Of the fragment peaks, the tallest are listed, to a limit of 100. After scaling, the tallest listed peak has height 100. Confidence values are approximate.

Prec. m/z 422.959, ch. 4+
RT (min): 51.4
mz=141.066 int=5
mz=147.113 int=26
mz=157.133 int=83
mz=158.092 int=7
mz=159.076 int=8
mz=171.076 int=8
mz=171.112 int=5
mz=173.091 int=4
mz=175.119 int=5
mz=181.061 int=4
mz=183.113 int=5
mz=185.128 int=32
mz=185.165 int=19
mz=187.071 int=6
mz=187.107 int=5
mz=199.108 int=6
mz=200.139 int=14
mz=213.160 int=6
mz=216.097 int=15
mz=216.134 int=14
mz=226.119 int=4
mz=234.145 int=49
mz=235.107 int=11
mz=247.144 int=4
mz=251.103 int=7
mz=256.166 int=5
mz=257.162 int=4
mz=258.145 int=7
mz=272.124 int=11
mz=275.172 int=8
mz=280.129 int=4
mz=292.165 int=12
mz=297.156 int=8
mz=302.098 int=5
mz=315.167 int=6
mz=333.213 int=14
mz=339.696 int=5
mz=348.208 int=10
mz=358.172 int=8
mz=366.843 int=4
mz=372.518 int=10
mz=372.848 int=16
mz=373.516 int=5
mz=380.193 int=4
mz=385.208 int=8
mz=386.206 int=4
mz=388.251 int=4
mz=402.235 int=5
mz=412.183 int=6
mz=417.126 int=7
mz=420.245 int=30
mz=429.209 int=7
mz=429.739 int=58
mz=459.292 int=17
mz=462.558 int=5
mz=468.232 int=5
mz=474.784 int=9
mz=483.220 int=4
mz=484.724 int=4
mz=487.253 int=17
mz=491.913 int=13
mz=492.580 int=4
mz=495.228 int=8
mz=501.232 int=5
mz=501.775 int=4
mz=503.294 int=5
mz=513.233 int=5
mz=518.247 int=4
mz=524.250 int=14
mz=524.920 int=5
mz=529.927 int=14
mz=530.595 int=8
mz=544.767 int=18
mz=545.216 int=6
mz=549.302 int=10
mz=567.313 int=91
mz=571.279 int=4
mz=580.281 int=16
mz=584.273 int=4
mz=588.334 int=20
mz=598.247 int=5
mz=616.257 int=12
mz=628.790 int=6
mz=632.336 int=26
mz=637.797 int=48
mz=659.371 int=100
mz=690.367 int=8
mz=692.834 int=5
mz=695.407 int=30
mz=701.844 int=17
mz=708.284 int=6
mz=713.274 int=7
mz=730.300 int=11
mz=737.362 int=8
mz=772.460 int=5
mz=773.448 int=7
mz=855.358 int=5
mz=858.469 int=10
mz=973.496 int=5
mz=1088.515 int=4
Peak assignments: {"147.113": "y1", "159.076": "int. DA-28", "187.071": "int. DA", "187.107": "int. SV", "200.139": "int. AK", "216.097": "b2", "216.134": "y2-18", "234.145": "y2", "235.107": "int. FS", "292.165": "int. YK", "302.098": "int. DAD", "315.167": "int. AKD", "333.213": "y3", "339.696": "y6-17^2", "348.208": "y6^2", "386.206": "int. AKDA", "402.235": "y4-18", "417.126": "int. DADD", "420.245": "y4", "429.209": "int. NAKD", "429.739": "y7^2", "468.232": "y12^3", "487.253": "y8^2", "491.913": "y13^3", "513.233": "b5-17", "529.927": "y14^3", "544.767": "y9^2", "549.302": "y5-18", "567.313": "y5", "571.279": "y10-18^2", "580.281": "y10^2", "628.790": "y11-18^2", "637.797": "y11^2", "692.834": "y12-18^2", "695.407": "y6", "701.844": "y12^2", "737.362": "y13^2", "858.469": "y7", "973.496": "y8", "1088.515": "y9"}
Suggested sequence: TNAKDADDYKFSVSK - confident
Mods: none
Calculated monoisotopic mass: 1687.8053 Da
Intensity explained: 50%
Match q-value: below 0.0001
Order not fixed by the main ion series: none
Another precursor seems to contribute: ALAEALQK (2+), giving b2 185.128, b3 256.166, y2 275.172, b4 385.208, y4 459.292, y5 588.334, y6 659.371, y7 772.460

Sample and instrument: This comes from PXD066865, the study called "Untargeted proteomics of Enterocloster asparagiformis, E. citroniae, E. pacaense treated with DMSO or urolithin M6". Recorded for this sample: material: cell lysate; treatment: vehicle (DMSO); time: 4 h. enzyme=trypsin. The peptides were measured on Orbitrap Fusion.